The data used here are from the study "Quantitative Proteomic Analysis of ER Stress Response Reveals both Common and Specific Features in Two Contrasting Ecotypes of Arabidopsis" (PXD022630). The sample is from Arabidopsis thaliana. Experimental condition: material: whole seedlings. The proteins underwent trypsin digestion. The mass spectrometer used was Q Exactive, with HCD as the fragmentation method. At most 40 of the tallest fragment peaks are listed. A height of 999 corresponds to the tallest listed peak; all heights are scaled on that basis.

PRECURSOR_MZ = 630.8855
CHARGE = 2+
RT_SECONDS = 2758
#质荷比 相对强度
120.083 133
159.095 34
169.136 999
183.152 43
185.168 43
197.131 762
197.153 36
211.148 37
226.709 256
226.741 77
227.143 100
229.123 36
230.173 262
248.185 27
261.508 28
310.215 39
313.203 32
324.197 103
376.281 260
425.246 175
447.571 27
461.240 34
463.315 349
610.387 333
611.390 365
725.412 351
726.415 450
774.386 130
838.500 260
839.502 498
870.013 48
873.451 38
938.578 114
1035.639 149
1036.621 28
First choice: [Acetyl]-AIPVIDFSK[TMT6plex]
Estimated probability: 0.99
Lower-ranked matches: n/a
Mods: acetylation on the N-terminus and a TMT 6/10/11-plex tag on K9 | Share of listed intensity explained: 36% | Bond coverage: 7 of 8 | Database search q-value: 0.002 | Measured neutral mass: 1259.756 Da | Stretches of unproven order: A1-I2
Peak labels: 120.08 -> immonium F | 227.14 -> b2 | 230.17 -> cleaved tag | 310.22 -> internal IPV | 324.20 -> b3 | 376.28 -> y1 | 425.25 -> internal PVID | 463.32 -> y2 | 610.39 -> y3 | 725.41 -> y4 | 838.50 -> y5